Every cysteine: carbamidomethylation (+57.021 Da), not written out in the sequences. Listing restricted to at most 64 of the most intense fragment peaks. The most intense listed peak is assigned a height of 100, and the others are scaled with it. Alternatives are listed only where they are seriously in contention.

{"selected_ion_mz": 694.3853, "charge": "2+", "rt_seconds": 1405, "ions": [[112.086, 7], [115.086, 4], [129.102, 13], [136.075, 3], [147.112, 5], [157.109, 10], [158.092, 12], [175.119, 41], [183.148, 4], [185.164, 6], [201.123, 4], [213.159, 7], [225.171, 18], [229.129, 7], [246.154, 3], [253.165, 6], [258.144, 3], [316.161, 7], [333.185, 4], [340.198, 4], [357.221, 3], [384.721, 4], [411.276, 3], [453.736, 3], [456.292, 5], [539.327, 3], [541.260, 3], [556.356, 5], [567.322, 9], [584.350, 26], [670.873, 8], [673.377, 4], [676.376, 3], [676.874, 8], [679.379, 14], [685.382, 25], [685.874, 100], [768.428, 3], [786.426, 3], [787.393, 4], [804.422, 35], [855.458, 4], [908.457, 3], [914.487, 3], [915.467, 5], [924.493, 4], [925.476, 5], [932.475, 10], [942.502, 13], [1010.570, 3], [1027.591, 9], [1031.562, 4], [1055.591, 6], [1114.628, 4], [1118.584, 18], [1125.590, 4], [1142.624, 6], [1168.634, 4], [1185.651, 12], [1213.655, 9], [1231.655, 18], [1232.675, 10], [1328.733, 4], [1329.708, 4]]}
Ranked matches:
  RISVQPSSSLSAR: secure
Modified residues: none; Theoretical neutral mass: 1386.7579 Da; Precursor mass error: -1.4 ppm; Bond coverage: 11 of 12; Observed mass: 1386.756 Da; Order not shown by the fragments: P6-S7
Annotation: 112.09: Imm-R-NH3 | 157.11: y1-H2O | 158.09: y1-NH3 | 175.12: y1 | 201.12: int IS | 229.13: y2-NH3 | 246.15: y2 | 253.17: b2-NH3 | 316.16: y3-NH3 | 333.19: y3 | 340.20: b3-NH3 | 357.22: b3 | 384.72: b7++ | 456.29: b4 | 556.36: a5 | 567.32: b5-NH3 | 584.35: b5 | 685.38: p-H2O++ | 685.87: p-NH3++ | 768.43: b7 | 786.43: y8-H2O | 787.39: y8-NH3 | 804.42: y8 | 855.46: b8 | 914.49: y9-H2O | 915.47: y9-NH3 | 924.49: b9-H2O | 925.48: b9-NH3 | 932.48: y9 | 942.50: b9 | 1027.59: a10 | 1031.56: y10 | 1055.59: b10 | 1118.58: y11 | 1125.59: b11-NH3 | 1142.62: b11 | 1185.65: a12 | 1213.66: b12 | 1231.66: y12

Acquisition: Experimental condition: run type: standard. Ions fragmented via HCD. Material: synthetic peptides.